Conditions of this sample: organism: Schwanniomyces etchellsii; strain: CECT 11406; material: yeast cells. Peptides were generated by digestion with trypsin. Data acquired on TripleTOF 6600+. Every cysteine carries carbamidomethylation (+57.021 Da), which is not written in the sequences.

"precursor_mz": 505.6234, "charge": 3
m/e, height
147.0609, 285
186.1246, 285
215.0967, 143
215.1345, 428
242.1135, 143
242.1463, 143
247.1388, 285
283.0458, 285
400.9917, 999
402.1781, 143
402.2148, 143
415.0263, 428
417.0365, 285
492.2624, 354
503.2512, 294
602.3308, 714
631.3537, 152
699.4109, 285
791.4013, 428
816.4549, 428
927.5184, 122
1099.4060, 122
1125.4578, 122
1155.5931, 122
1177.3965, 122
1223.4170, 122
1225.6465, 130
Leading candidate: VNTASLITLVNNQK
Match confidence: low
Measured neutral mass: 1513.848 Da
Fragment ions:
602.3308 → y5
816.4549 → y7
503.2512 → y4
186.1246 → a2
699.4109 → b7